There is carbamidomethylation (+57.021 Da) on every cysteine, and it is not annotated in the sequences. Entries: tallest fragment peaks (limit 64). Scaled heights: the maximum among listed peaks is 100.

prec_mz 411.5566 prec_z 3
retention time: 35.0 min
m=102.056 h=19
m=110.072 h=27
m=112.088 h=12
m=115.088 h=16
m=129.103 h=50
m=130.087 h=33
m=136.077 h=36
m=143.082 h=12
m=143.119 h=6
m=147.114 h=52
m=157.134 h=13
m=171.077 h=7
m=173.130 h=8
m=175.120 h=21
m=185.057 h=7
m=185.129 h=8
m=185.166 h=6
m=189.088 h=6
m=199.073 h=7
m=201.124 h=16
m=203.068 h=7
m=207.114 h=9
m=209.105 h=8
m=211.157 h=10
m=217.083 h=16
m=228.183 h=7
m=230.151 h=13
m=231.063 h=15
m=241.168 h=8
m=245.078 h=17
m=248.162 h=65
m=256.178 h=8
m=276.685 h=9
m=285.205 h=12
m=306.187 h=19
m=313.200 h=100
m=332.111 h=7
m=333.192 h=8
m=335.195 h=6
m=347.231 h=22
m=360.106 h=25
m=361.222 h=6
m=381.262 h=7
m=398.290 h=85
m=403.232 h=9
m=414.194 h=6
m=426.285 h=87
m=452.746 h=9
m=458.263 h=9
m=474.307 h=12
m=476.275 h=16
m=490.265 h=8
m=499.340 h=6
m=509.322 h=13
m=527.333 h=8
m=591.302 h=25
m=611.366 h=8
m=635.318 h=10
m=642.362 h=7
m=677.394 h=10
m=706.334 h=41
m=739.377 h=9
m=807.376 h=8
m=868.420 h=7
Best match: RVGLTDDEVTK (very strong)
Cleavages seen: 9 of 10
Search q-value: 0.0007
Peak annotations:
- 147.114: y1
- 248.162: y2
- 347.231: y3
- 476.275: y4
- 591.302: y5
- 706.334: y6
- 807.376: y7
- 256.178: b2
- 313.200: b3
- 426.285: b4
- 527.333: b5
- 642.362: b6
- 129.103: y1-H2O
- 130.087: y1-NH3
- 230.151: y2-H2O
- 458.263: y4-H2O
- 509.322: b5-H2O
- 739.377: b7-H2O
- 868.420: b8-H2O
- 228.183: a2
- 285.205: a3
- 398.290: a4
- 499.340: a5
- 173.130: internal VT-CO
- 189.088: internal TD-CO
- 199.073: internal TD-H2O
- 201.124: internal VT
- 203.068: internal DD-CO
- 217.083: internal TD
- 231.063: internal DD
- 245.078: internal DE
- 332.111: internal TDD
- 360.106: internal DDE
- 102.056: imm. E
- 112.088: imm. R-NH3

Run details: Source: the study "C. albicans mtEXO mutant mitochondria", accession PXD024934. The specimen is from Candida albicans. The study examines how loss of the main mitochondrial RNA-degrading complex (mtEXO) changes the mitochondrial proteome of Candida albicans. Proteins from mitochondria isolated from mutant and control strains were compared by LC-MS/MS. Sample conditions: material: isolated mitochondria; extract: FASP trypsin digest. Proteins were proteolysed with trypsin. Acquisition details: instrument LTQ Orbitrap Elite, fragmentation HCD.